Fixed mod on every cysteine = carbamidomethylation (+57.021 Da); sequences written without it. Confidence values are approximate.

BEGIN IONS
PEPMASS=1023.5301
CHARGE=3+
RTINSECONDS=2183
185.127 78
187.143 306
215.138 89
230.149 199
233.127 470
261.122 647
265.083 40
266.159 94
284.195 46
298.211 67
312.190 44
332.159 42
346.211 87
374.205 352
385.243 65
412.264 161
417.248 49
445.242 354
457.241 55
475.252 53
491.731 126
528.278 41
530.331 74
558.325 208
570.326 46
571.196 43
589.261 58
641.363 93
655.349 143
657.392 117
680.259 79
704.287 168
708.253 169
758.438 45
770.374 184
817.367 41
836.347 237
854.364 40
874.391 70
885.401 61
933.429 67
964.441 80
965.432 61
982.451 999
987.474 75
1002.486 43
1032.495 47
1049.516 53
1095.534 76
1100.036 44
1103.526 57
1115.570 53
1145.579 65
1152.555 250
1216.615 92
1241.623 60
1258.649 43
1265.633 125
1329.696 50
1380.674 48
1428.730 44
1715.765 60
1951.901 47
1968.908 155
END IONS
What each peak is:
y3 +HKK 412.264
y5 +NE 655.349
y6 +D 770.374
y7 +D 885.401
y8 +P 982.451
y8^2 491.731
y9 +I 1095.534
y10 +G 1152.555
y11 +L 1265.633
y12 +D 1380.674
y15 +TM[Dioxidation]A 1715.765
y18 +PGV 1968.908
b2 +TL 215.138
b3 +P 312.190
b4 +Y 475.252
y8-H2O 964.441
y8-NH3 965.432
y18-NH3 1951.901
b4-H2O 457.241
b5-H2O 570.326
b6-H2O 641.363
a2 187.143
a3 284.195
int IA 185.127
int TK 230.149
int PY-CO 233.127
int PY 261.122
int TM[Dioxidation] 265.083
int HK 266.159
int IAL 298.211
int LPY 374.205
int ALVT 385.243
int PYIA 445.242
int PYIAL 558.325
int PDDNE 571.196
int PGVTM[Dioxidation]A 589.261
int PYIALV 657.392
int PDDNEH 708.253
Candidate peptides: {"TLPYIALVTKPGVTM[Dioxidation]ADLGIPDDNEHKK": "85%"}
Modifications: dioxidation on M15; Chemical formula: C136H222N34O44S; Mass error: -7.0 ppm; Matched intensity: 78%; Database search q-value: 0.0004; Organism: Flavobacterium johnsoniae; Observed mass: 3067.568 Da; Order not shown by the fragments: T1-L2, I5-K10, P11-V13, T14-A16, N24-E25, H26-K28

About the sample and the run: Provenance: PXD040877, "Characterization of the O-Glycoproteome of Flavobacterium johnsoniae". Sample organism: Flavobacterium johnsoniae UW101. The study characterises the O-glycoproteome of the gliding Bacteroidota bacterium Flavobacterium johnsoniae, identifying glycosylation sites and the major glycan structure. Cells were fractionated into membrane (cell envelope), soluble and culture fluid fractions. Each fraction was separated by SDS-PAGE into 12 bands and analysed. Cells fractionated into membrane, soluble and culture fluid; SDS-PAGE, 12 gel bands excised, in-gel trypsin digestion; label-free LC-MS/MS on Orbitrap Fusion Lumos. Recorded for this sample: strain: UW101; material: soluble fraction; extract: SDS-PAGE gel bands, trypsin digest. Proteins were proteolysed with trypsin. Instrument | Orbitrap Fusion Lumos.